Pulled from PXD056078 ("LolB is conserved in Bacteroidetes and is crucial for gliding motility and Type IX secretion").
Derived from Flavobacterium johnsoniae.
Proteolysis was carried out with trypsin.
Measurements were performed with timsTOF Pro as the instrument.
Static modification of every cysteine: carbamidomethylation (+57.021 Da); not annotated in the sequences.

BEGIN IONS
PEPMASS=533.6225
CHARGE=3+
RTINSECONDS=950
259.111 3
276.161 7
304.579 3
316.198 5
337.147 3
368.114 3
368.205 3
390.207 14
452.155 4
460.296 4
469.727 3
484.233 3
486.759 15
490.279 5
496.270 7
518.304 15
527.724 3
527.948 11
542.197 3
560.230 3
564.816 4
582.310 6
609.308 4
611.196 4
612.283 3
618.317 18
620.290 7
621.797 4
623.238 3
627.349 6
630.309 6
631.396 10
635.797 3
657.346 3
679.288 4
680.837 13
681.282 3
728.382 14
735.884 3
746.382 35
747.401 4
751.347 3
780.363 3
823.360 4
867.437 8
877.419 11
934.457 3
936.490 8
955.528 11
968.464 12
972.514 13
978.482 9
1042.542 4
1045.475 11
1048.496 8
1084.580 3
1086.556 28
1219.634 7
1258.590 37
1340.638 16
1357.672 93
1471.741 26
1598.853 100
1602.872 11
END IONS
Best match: KIVGDNPEDIKNTR
Chance of being right: 0.99
Close rivals: none close
Chemical formula: C67H115N21O24
Calculated mass: 1597.8424 Da
Intensity explained: 54%
Cleavages seen: 8 of 13
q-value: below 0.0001
Organism: Flavobacterium johnsoniae
Observed mass: 1597.846 Da
Ions assigned: prec at 1598.853, y12 at 1357.672, y11 at 1258.590, y9 at 1086.556, y12-NH3 at 1340.638, y8++ at 486.759, y4 at 518.304, y3 at 390.207, y8 at 972.514, b9 at 968.464, prec-NH3+++ at 527.948, y5 at 631.396, b5-NH3 at 496.270, b6 at 627.349, y5++ at 316.198, y13++ at 735.884